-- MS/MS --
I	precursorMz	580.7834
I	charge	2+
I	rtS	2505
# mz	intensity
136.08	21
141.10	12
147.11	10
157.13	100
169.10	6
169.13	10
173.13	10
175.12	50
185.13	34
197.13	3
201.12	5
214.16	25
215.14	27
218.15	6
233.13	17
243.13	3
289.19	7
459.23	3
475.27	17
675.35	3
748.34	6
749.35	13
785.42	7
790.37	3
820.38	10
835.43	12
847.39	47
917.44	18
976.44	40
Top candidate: ALEGDAEWAAK
Confidence: confident
Modified residues: none | Molecular formula: C51H77N13O18 | Error: +1.1 ppm | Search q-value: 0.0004 | Measured neutral mass: 1159.552 Da | Order not fixed by the main ion series: A1-L2, A6-E7
Peak identities: 147.11 [y1+]; 157.13 [a2+]; 185.13 [b2+]; 201.12 [y2-NH3+]; 215.14 [internal-LE-CO]; 218.15 [y2+]; 243.13 [internal-LE]; 289.19 [y3+]; 475.27 [y4+]; 675.35 [y6+]; 790.37 [y7+]; 847.39 [y8+]; 976.44 [y9+]

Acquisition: Sample details: organism: Homo sapiens (ancient); material: dental calculus; extract: demineralized, SP3 protein extraction. Proteins were digested with trypsin. MS/MS acquired on Q Exactive.